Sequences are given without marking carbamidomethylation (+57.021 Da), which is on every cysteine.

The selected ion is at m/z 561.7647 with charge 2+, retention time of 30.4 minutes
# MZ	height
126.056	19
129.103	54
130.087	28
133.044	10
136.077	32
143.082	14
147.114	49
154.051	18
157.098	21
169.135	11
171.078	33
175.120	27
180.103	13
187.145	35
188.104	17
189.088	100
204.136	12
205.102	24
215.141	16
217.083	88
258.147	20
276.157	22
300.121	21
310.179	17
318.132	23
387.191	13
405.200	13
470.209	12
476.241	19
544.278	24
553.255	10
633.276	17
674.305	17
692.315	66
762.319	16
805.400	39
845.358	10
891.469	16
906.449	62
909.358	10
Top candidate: SETLESAEEK [99%]
PTMs: none
Formula: C45H75N11O22
Error: +5.4 ppm
Measured neutral mass: 1121.515 Da
Residues whose order the peaks leave open: S1-E2, E5-S6
Identified fragments:
129.103 y1-H2O
130.087 y1-NH3
147.114 y1
187.145 internal-TL-CO
189.088 a2
215.141 internal-TL
217.083 b2
258.147 y2-H2O
276.157 y2
300.121 b3-H2O
318.132 b3
387.191 y3-H2O
405.200 y3
476.241 y4
553.255 parent-NH3^2
674.305 y6-H2O
692.315 y6
805.400 y7
906.449 y8

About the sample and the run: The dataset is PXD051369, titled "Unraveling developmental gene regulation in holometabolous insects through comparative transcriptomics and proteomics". Source species: Bombyx mori. The sample: material: whole animal; time: egg, freshly laid (white); stage: egg. Proteins were cut into peptides with trypsin. The instrument in this experiment was Orbitrap Exploris 480; ions were fragmented by HCD.